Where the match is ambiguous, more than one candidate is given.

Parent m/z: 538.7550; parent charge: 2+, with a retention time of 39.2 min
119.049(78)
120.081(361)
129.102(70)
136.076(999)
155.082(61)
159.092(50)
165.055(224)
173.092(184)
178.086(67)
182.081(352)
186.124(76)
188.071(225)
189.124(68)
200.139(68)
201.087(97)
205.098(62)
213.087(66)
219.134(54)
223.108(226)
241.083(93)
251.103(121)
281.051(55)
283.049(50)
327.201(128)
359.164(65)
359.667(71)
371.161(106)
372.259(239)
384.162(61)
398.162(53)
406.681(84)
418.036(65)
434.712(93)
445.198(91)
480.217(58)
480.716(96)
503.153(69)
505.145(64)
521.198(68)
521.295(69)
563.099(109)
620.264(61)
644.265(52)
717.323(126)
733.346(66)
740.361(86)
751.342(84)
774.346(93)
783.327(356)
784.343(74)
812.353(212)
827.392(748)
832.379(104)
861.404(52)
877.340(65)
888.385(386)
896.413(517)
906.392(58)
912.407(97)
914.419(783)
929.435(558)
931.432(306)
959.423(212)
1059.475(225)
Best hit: FPDREENAV
Probability correct: 0.99
Modifications: none
Formula: C46H69N13O17
Stretches of unproven order: D3-E6
Annotated peaks: y8 = 929.435, b7 = 888.385, immonium F = 120.081, a8 = 931.432, b8 = 959.423, y7 = 832.379, y8-NH3 = 912.407, b6 = 774.346, y2 = 189.124, b8++ = 480.217
Further peaks fit a co-eluting peptide: YSSSRSDLY (2+), giving y1 = 182.081, b2 = 251.103, y6 = 740.361, b7 = 783.327, y7 = 827.392, b8 = 896.413, y8 = 914.419

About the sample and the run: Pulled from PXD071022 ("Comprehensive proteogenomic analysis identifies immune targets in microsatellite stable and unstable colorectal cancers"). The sample was obtained from Homo sapiens. Conditions of this sample: material: primary tumor tissue (rectum); clinical group: rectum adenocarcinoma; extract: HLA class I peptides (W6/32 immunoprecipitation). Digestion: none; peptides measured without protease treatment. Tandem mass spectra were obtained on Orbitrap Ascend.